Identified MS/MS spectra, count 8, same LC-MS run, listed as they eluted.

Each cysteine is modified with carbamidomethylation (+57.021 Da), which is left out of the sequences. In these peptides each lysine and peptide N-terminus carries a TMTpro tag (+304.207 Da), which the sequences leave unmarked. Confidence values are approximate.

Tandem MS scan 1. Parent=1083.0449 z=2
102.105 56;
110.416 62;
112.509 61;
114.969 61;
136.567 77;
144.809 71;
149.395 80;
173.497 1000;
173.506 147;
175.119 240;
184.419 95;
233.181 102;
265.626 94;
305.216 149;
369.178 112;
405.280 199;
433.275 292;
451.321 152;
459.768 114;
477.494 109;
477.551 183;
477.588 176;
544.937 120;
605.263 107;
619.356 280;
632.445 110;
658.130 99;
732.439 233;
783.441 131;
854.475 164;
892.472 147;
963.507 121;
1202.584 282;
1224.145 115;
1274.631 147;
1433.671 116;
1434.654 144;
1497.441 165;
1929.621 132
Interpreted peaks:
| m/z | ion |
|---|---|
| 175.119 | y1 |
| 1202.584 | y11 |
| 1433.671 | y13 |
| 433.275 | b1 |
| 619.356 | b2 |
| 732.439 | b3 |
| 892.472 | b4 |
| 963.507 | b5 |
| 405.280 | a1 |
| 305.216 | intact tag |
Call: QWLCAPLCSPSAISDR (0.90)
Mass error: +1.0 ppm

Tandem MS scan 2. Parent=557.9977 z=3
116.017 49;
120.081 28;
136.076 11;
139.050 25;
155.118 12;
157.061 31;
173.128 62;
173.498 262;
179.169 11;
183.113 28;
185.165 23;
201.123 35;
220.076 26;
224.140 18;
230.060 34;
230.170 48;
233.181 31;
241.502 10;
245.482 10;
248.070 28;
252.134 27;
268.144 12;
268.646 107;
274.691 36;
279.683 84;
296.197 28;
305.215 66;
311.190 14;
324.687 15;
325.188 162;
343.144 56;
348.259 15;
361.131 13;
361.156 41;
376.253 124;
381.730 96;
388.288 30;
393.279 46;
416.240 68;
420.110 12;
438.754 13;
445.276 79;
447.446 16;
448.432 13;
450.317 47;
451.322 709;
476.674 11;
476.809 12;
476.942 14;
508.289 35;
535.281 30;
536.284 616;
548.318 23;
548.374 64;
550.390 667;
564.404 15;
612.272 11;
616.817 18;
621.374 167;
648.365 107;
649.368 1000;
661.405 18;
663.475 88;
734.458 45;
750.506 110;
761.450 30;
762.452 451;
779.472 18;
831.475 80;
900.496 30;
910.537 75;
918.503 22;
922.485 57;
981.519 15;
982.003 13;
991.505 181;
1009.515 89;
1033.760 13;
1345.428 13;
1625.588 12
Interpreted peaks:
| m/z | ion |
|---|---|
| 451.322 | y1 |
| 550.390 | y2 |
| 663.475 | y3 |
| 750.506 | y4 |
| 910.537 | y5 |
| 376.253 | b1 |
| 536.284 | b2 |
| 649.368 | b3 |
| 762.452 | b4 |
| 922.485 | b5 |
| 1009.515 | b6 |
| 991.505 | b6-H2O |
| 348.259 | a1 |
| 508.289 | a2 |
| 621.374 | a3 |
| 734.458 | a4 |
| 981.519 | a6 |
| 173.128 | internal SL-CO |
| 183.113 | internal SL-H2O |
| 201.123 | internal SL |
| 220.076 | internal CS-CO |
| 230.060 | internal CS-H2O |
| 248.070 | internal CS |
| 343.144 | internal LCS-H2O |
| 361.156 | internal LCS |
| 305.215 | intact tag |
Call: ACLLCSLVK (0.99)
Mass error: +0.2 ppm

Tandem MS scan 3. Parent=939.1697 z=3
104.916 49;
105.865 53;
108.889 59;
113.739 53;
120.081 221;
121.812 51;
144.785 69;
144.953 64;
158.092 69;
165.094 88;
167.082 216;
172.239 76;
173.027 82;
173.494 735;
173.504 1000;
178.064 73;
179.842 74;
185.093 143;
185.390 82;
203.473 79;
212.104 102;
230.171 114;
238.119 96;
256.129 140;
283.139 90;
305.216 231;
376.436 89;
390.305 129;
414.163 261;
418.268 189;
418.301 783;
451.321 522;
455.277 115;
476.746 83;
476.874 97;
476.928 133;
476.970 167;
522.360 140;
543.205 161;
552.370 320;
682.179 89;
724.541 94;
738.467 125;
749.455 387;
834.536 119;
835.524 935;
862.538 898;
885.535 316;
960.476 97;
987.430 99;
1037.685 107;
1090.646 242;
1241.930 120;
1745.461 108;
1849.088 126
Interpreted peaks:
| m/z | ion |
|---|---|
| 451.321 | y1 |
| 552.370 | y2 |
| 738.467 | y4 |
| 835.524 | y5 |
| 418.268 | y5^2 |
| 1090.646 | y8 |
| 418.301 | b1 |
| 749.455 | b4 |
| 862.538 | b5 |
| 390.305 | a1 |
| 167.082 | internal PS-H2O |
| 185.093 | internal PS |
| 212.104 | internal PN |
| 238.119 | internal PSA-H2O |
| 256.129 | internal PSA |
| 414.163 | internal PNSD |
| 543.205 | internal PNSDE |
| 120.081 | imm(F) |
| 305.216 | intact tag |
Call: IPSFLPNSDEFSSPSAPSVTK (0.90)
Mass error: -2.3 ppm

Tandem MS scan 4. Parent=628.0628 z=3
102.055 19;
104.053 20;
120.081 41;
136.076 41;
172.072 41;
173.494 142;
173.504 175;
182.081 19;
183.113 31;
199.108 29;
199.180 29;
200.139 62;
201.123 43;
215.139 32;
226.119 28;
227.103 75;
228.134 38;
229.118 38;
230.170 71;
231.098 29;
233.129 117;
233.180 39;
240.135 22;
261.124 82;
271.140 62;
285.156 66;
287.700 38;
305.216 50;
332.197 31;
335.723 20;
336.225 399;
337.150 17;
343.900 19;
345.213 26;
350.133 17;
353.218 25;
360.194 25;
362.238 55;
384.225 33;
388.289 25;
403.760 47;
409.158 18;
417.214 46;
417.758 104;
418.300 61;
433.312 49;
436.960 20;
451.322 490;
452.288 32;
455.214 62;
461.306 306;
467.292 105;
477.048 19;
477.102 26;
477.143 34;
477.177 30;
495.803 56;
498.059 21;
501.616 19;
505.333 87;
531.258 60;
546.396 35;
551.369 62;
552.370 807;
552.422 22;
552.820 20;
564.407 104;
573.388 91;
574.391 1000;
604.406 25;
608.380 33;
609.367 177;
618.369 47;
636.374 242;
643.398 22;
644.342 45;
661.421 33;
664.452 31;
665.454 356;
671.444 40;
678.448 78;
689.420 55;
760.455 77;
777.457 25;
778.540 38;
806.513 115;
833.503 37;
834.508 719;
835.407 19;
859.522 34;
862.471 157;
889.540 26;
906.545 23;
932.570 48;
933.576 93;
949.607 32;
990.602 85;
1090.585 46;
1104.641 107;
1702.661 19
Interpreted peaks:
| m/z | ion |
|---|---|
| 451.322 | y1 |
| 552.370 | y2 |
| 665.454 | y3 |
| 778.540 | y4 |
| 949.607 | y6 |
| 362.238 | b1 |
| 461.306 | b2 |
| 574.391 | b3 |
| 671.444 | b4 |
| 834.508 | b5 |
| 933.576 | b6 |
| 990.602 | b7 |
| 1104.641 | b8 |
| 932.570 | y6-NH3 |
| 433.312 | a2 |
| 546.396 | a3 |
| 806.513 | a5 |
| 172.072 | internal GN |
| 200.139 | internal NL-CO |
| 215.139 | internal IT |
| 228.134 | internal NL |
| 233.129 | internal PY-CO |
| 261.124 | internal PY |
| 271.140 | internal VGN |
| 285.156 | internal GNL |
| 360.194 | internal PYV |
| 384.225 | internal VGNL |
| 417.214 | internal PYVG |
| 531.258 | internal PYVGN |
| 644.342 | internal PYVGNL |
| 136.076 | imm(Y) |
| 305.216 | intact tag |
Call: GVLPYVGNLITK (0.99)
Mass error: +4.3 ppm
Likely also present: ISMPEIDLNLK/3 at m/z 627.71, with b2 505.333, y2 564.407, b3 636.374, y3 678.448, b5 862.471, b7 1090.585

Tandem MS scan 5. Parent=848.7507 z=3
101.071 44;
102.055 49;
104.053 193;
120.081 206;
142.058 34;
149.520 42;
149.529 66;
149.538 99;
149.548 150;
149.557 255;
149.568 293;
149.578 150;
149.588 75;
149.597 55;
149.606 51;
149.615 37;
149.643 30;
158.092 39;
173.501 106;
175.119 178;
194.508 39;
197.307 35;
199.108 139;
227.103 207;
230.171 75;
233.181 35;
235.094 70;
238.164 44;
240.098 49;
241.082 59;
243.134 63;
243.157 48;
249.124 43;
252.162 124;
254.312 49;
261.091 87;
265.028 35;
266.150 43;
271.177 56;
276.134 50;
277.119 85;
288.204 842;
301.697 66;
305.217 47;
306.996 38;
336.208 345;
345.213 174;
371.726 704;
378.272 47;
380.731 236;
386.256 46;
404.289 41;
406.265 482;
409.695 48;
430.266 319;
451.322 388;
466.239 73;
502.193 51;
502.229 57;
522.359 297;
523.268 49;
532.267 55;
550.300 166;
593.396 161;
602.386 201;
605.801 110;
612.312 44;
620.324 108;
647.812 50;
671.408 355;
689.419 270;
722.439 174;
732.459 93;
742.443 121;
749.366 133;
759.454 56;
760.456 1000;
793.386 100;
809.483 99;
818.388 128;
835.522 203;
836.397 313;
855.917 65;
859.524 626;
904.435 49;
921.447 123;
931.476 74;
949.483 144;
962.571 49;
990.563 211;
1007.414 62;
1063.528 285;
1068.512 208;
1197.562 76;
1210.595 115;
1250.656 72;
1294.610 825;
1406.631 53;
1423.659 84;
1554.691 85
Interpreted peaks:
| m/z | ion |
|---|---|
| 175.119 | y1 |
| 288.204 | y2 |
| 550.300 | y4 |
| 793.386 | y6 |
| 921.447 | y7 |
| 1068.512 | y8 |
| 1197.562 | y9 |
| 1294.610 | y10 |
| 647.812 | y10^2 |
| 1423.659 | y11 |
| 1554.691 | y12 |
| 406.265 | b1 |
| 602.386 | b3 |
| 689.419 | b4 |
| 760.456 | b5 |
| 859.524 | b6 |
| 990.563 | b7 |
| 1250.656 | b9 |
| 158.092 | y1-NH3 |
| 271.177 | y2-NH3 |
| 1406.631 | y11-NH3 |
| 671.408 | b4-H2O |
| 742.443 | b5-H2O |
| 378.272 | a1 |
| 732.459 | a5 |
| 962.571 | a7 |
| 199.108 | internal EP-CO |
| 227.103 | internal EP |
| 249.124 | internal EF-CO |
| 261.091 | internal ME |
| 276.134 | internal FQ |
| 277.119 | internal EF |
| 502.229 | internal PEFQ |
| 101.071 | imm(Q) |
| 102.055 | imm(E) |
| 104.053 | imm(M) |
| 120.081 | imm(F) |
| 305.217 | intact tag |
Call: TPVSAVMMEPEFQQDFDIR (0.99)
Mass error: -2.3 ppm
Likely also present: EADESLNFEEQILEAAK/3 at m/z 848.79, with y1 451.322, y2 522.359, y3 593.396, b3 620.324, y4 722.439, b4 749.366, y5 835.522, b5 836.397, b6 949.483, b7 1063.528, b8 1210.595

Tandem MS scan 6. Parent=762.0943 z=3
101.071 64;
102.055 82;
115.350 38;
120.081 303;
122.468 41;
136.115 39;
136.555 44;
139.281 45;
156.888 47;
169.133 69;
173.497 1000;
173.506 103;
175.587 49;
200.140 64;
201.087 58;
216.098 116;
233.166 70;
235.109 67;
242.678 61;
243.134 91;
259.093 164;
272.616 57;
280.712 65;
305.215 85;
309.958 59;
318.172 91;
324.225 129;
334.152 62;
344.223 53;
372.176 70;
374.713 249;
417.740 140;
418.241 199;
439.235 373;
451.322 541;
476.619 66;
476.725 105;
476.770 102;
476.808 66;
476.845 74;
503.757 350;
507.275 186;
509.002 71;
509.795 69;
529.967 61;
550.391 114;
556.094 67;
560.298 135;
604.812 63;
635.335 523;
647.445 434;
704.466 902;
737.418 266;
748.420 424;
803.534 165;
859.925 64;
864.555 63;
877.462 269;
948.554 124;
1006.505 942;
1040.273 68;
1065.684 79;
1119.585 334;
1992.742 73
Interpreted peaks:
| m/z | ion |
|---|---|
| 451.322 | y1 |
| 550.391 | y2 |
| 647.445 | y3 |
| 324.225 | y3^2 |
| 704.466 | y4 |
| 803.534 | y5 |
| 507.275 | b2 |
| 635.335 | b3 |
| 748.420 | b4 |
| 877.462 | b5 |
| 1006.505 | b6 |
| 1119.585 | b7 |
| 344.223 | y4-NH3^2 |
| 216.098 | internal SQ |
| 235.109 | internal FS |
| 243.134 | internal LE |
| 259.093 | internal EE |
| 372.176 | internal LEE |
| 101.071 | imm(Q) |
| 102.055 | imm(E) |
| 120.081 | imm(F) |
| 305.215 | intact tag |
Call: SDQLEELFSQVGPVK (0.99)
Mass error: +0.1 ppm

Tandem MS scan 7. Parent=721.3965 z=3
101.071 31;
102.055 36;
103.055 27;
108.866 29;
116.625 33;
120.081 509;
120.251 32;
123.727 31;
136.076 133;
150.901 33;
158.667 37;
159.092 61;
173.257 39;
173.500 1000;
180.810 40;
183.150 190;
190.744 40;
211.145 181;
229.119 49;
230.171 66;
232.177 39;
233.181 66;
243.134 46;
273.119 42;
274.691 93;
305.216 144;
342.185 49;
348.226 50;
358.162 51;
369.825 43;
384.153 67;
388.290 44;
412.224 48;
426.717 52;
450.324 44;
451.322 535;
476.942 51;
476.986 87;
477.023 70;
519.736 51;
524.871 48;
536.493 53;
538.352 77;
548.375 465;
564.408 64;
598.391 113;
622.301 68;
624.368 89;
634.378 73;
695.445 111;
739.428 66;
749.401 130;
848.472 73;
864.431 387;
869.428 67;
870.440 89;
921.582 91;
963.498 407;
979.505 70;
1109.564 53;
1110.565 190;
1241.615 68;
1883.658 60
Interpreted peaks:
| m/z | ion |
|---|---|
| 451.322 | y1 |
| 548.375 | y2 |
| 274.691 | y2^2 |
| 921.582 | y5 |
| 634.378 | b3 |
| 749.401 | b4 |
| 864.431 | b5 |
| 963.498 | b6 |
| 1110.565 | b7 |
| 1241.615 | b8 |
| 870.440 | y12-NH3^2 |
| 183.150 | internal PL-CO |
| 211.145 | internal PL |
| 229.119 | internal LD |
| 342.185 | internal MPL |
| 120.081 | imm(F) |
| 136.076 | imm(Y) |
| 305.216 | intact tag |
Call: TLDDDVFMPLYPK (0.99)
Mass error: +2.3 ppm

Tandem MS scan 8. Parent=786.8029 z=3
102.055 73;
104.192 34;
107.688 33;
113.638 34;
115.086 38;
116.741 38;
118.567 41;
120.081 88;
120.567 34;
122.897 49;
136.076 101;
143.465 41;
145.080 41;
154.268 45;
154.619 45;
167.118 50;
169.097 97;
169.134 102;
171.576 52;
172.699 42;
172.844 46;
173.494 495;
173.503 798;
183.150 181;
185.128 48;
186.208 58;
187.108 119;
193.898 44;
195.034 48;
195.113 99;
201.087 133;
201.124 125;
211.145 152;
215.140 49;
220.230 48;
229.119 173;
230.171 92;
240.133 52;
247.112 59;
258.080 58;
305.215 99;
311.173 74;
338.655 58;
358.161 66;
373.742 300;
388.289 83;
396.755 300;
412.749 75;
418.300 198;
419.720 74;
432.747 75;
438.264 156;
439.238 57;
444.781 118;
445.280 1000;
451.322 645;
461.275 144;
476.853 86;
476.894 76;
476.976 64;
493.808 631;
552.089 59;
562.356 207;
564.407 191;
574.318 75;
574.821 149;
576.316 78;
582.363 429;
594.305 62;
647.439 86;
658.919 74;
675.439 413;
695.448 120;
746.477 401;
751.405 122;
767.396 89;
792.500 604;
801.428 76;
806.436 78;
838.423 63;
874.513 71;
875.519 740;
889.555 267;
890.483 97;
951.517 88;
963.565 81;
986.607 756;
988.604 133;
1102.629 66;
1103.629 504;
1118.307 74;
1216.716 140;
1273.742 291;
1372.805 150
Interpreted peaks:
| m/z | ion |
|---|---|
| 451.322 | y1 |
| 582.363 | y2 |
| 695.448 | y3 |
| 792.500 | y4 |
| 396.755 | y4^2 |
| 889.555 | y5 |
| 445.280 | y5^2 |
| 986.607 | y6 |
| 493.808 | y6^2 |
| 418.300 | b1 |
| 562.356 | b3 |
| 675.439 | b4 |
| 746.477 | b5 |
| 875.519 | b6 |
| 988.604 | b7 |
| 1103.629 | b8 |
| 1216.716 | b9 |
| 1273.742 | b10 |
| 1372.805 | b11 |
| 167.118 | internal PP-CO |
| 183.150 | internal PI-CO |
| 185.128 | internal IA |
| 195.113 | internal PP |
| 201.087 | internal AE |
| 201.124 | internal SI |
| 211.145 | internal PI |
| 229.119 | internal ID |
| 358.161 | internal EID |
| 439.238 | internal PPIM |
| 102.055 | imm(E) |
| 305.215 | intact tag |
Call: LGSIAEIDLGVPPPIMK (0.99)
Mass error: -0.9 ppm

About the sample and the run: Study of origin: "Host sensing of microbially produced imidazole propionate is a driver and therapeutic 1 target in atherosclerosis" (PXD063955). The sample was sourced from Mus musculus. The digestion used trypsin. Acquired on Orbitrap Fusion with HCD.